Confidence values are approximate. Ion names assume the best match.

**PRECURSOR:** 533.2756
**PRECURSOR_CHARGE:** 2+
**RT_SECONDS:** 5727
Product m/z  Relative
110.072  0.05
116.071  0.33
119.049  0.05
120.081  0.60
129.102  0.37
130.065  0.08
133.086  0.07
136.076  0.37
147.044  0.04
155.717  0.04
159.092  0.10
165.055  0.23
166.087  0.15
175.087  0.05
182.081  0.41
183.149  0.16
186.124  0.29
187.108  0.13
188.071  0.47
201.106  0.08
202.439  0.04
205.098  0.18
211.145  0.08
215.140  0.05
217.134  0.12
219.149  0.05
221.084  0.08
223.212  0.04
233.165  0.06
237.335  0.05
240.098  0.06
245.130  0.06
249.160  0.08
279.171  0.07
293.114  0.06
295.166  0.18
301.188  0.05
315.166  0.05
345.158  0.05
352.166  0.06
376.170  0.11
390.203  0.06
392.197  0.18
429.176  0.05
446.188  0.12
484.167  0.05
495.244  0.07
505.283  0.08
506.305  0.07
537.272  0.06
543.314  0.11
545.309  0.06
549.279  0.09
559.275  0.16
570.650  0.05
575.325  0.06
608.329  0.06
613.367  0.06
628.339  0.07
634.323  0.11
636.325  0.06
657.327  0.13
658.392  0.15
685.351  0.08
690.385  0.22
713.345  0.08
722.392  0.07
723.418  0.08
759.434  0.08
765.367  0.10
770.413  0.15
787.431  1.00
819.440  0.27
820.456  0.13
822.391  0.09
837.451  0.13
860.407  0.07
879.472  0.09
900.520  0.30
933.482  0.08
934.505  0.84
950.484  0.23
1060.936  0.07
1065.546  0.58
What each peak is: 116.07 y1 +P, 301.19 y3 +GK, 543.31 y5 +LE, 690.39 y6 +F, 837.45 y7 +F, 934.51 y8 +P, 376.17 b3 +MPF, 636.33 b5 +FL, 765.37 b6 +E, 822.39 b7 +G, 950.48 b8 +K, 819.44 y7-H2O, 201.11 a2, 608.33 a5, 1065.55 precursor, 315.17 internal EGK, 390.20 internal FLE, 392.20 internal PFF, 505.28 internal PFFL, 537.27 internal FFLE, 634.32 internal PFFLE, 120.08 immonium F
Candidate peptides:
#1 MPFFLEGKP	very strong
PTMs: none | Monoisotopic mass: 1064.5365 Da | Intensity explained: 36% | Bonds covered: 8 of 8 | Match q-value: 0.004 | Order not fixed by the main ion series: none

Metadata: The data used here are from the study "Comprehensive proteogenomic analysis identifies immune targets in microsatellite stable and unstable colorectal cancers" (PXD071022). Taxon: Homo sapiens. HLA class I immunopeptidomics of primary colorectal tumours was combined with matched RNA-seq. The aim was to find tumour-associated and aberrantly expressed tumour-specific antigens, and to test whether microsatellite-stable tumours are antigen poor compared with microsatellite-unstable ones. Each tumour gave one immunoprecipitation, injected twice. Recorded for this sample: material: primary tumor tissue (colon); clinical group: colorectal adenocarcinoma; extract: HLA class I peptides (W6/32 immunoprecipitation). Protease treatment was omitted before the peptides were measured. Analysis was carried out on Orbitrap Ascend.